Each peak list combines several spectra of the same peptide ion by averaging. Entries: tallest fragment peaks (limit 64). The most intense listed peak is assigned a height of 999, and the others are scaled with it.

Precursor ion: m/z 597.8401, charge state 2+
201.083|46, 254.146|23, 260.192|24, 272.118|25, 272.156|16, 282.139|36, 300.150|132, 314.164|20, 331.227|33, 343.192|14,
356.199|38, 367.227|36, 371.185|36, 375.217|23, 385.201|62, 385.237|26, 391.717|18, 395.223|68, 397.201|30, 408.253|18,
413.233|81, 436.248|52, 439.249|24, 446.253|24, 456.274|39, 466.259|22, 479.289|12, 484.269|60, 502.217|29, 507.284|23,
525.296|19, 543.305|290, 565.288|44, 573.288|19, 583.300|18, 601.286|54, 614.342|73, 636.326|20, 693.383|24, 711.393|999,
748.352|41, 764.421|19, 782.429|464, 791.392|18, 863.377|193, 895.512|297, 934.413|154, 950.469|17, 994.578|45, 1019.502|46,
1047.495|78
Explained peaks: 375.22 (y3 +VEK) | 446.25 (y4 +A) | 543.31 (y5 +P) | 614.34 (y6 +A) | 711.39 (y7 +P) | 356.20 (y7^2) | 782.43 (y8 +A) | 391.72 (y8^2) | 895.51 (y9 +L) | 994.58 (y10 +V) | 201.08 (b2 +EA) | 300.15 (b3 +V) | 413.23 (b4 +L) | 484.27 (b5 +A) | 525.30 (y5-H2O) | 693.38 (y7-H2O) | 764.42 (y8-H2O) | 439.25 (y9-H2O^2) | 282.14 (b3-H2O) | 395.22 (b4-H2O) | 466.26 (b5-H2O) | 272.16 (a3) | 385.24 (a4) | 456.27 (a5) | 397.20 (int. PAVE) | 436.25 (int. PAPAV) | 565.29 (int. PAPAVE)
Candidates:
1. EAVLAPAPAVEK (high, 99%)
Modifications: none; Calculated mass: 1193.6656 Da; Bonds covered: 8 of 11; Residues the ladder does not order: E1-A2, V10-K12

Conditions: Sample organism: Zea mays. Tandem mass spectra were obtained by CID.